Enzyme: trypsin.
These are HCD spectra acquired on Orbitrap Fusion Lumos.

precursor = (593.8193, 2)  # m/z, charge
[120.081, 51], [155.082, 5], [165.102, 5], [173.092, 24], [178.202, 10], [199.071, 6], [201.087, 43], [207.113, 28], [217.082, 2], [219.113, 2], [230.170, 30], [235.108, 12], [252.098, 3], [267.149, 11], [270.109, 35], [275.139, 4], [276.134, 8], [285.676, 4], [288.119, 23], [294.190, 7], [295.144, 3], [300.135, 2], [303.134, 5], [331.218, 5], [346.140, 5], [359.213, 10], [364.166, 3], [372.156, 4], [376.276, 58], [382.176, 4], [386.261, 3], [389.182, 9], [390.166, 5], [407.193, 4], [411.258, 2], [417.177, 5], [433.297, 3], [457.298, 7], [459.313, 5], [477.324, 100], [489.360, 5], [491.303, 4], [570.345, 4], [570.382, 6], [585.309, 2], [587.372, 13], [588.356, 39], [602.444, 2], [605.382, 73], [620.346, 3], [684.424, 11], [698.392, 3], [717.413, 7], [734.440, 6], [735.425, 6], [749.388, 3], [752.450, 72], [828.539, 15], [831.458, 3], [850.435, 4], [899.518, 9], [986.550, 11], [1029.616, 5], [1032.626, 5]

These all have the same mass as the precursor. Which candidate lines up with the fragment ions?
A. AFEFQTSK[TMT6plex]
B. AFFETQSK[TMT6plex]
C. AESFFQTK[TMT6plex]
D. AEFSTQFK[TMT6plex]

C = AESFFQTK[TMT6plex]. Counting the matched b and y ions gives 2 for A, 2 for B, 8 for C and 4 for D.

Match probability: 99%
Annotated peaks:
mz,ion
120.081,F immonium
173.092,a2
199.071,ES-H2O internal
201.087,b2
207.113,SF-CO internal
217.082,ES internal
230.170,intact tag
235.108,SF internal
267.149,FF-CO internal
270.109,b3-H2O
276.134,FQ internal
288.119,b3
295.144,FF internal
364.166,SFF-H2O internal
376.276,y1
382.176,SFF internal
417.177,b4-H2O
459.313,y2-H2O
477.324,y2
585.309,p-NH3^2
587.372,y3-H2O
588.356,y3-NH3
605.382,y3
734.440,y4-H2O
735.425,y4-NH3
752.450,y4
899.518,y5
986.550,y6